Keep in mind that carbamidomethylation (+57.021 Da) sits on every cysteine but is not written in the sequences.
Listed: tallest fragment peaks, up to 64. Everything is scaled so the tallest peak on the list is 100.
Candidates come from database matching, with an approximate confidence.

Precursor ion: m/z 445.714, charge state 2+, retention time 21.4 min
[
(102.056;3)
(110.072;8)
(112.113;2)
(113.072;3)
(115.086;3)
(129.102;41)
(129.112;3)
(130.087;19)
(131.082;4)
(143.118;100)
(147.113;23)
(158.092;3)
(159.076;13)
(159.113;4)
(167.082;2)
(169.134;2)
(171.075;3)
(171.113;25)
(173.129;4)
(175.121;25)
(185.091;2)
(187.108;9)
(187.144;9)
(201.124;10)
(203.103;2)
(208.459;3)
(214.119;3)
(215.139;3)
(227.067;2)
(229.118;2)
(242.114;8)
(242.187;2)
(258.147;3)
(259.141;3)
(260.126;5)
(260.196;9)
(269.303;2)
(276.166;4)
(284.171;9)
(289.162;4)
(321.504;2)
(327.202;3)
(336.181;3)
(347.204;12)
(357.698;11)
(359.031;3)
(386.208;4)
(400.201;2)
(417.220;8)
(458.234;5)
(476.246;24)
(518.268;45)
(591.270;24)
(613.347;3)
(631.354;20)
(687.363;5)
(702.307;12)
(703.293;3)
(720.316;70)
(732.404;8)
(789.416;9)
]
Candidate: AVEDEATR
Estimated confidence: 99%
Matched intensity: 49%; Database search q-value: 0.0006; Source protein: Talin-2 (TLN2, Q9Y4G6); Protein's organism: Homo sapiens; Observed mass: 889.413 Da
Peak assignments:
[
(102.056;3) [immonium E]
(110.072;8) [?]
(112.113;2) [?]
(113.072;3) [?]
(115.086;3) [?]
(129.102;41) [?]
(129.112;3) [immonium R]
(130.087;19) [?]
(131.082;4) [?]
(143.118;100) [a2]
(147.113;23) [?]
(158.092;3) [y1-NH3]
(159.076;13) [?]
(159.113;4) [?]
(167.082;2) [?]
(169.134;2) [?]
(171.075;3) [?]
(171.113;25) [b2]
(173.129;4) [?]
(175.121;25) [y1]
(185.091;2) [?]
(187.108;9) [?]
(187.144;9) [?]
(201.124;10) [int(VE-CO)]
(203.103;2) [?]
(208.459;3) [?]
(214.119;3) [?]
(215.139;3) [?]
(227.067;2) [?]
(229.118;2) [int(VE)]
(242.114;8) [?]
(242.187;2) [?]
(258.147;3) [?]
(259.141;3) [y2-NH3]
(260.126;5) [?]
(260.196;9) [?]
(269.303;2) [?]
(276.166;4) [y2]
(284.171;9) [?]
(289.162;4) [?]
(321.504;2) [?]
(327.202;3) [?]
(336.181;3) [?]
(347.204;12) [y3]
(357.698;11) [?]
(359.031;3) [?]
(386.208;4) [?]
(400.201;2) [?]
(417.220;8) [?]
(458.234;5) [y4-H2O]
(476.246;24) [y4]
(518.268;45) [?]
(591.270;24) [y5]
(613.347;3) [?]
(631.354;20) [?]
(687.363;5) [?]
(702.307;12) [y6-H2O]
(703.293;3) [y6-NH3]
(720.316;70) [y6]
(732.404;8) [?]
(789.416;9) [?]
]

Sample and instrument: Sample origin: Homo sapiens. Recorded for this sample: run type: fraction series; material: kidney cortex biopsy, pooled; fraction: gel slice 04. Peptides were generated by digestion with trypsin. Instrument used: Q Exactive HF.